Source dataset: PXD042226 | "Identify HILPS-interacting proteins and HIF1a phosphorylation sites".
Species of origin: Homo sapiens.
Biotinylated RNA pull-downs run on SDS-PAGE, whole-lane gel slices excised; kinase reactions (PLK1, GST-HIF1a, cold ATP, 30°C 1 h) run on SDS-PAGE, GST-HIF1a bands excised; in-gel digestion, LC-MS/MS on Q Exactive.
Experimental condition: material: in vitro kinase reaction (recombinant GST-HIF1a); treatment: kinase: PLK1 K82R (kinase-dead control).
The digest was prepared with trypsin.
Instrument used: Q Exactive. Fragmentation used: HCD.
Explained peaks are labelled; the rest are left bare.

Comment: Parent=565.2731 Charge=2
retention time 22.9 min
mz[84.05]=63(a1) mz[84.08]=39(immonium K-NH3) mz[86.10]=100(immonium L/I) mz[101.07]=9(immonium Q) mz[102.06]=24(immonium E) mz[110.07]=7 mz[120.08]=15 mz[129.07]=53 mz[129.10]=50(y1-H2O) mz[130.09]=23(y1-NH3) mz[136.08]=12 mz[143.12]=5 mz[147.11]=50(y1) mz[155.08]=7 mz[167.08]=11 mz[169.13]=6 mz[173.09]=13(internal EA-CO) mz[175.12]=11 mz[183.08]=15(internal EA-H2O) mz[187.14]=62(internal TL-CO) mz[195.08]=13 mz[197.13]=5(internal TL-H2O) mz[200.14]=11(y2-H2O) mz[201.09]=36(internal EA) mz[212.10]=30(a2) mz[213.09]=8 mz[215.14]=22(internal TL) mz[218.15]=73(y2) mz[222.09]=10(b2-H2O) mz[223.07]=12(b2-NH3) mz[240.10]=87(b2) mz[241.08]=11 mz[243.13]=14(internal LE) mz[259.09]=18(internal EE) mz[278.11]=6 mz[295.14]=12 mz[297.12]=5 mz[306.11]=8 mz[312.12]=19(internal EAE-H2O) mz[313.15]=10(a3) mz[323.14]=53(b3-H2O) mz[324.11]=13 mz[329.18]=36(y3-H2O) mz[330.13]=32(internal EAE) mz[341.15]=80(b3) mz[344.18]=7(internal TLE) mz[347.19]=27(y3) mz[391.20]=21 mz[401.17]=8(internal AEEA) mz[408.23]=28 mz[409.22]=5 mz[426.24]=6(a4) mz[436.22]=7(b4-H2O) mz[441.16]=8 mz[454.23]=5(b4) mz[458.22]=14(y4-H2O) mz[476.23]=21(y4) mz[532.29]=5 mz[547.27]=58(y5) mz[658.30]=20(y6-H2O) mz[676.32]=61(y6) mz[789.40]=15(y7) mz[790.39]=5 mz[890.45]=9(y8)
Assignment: [Gln->pyro-Glu]-QQTLEAEEAK
Est. probability: 99%
Lower-ranked matches: none found
Modified residues: cyclisation to pyroglutamate on the N-terminus; Chemical formula: C47H76N12O20; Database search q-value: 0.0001; Protein's organism: Homo sapiens; Measured neutral mass: 1128.532 Da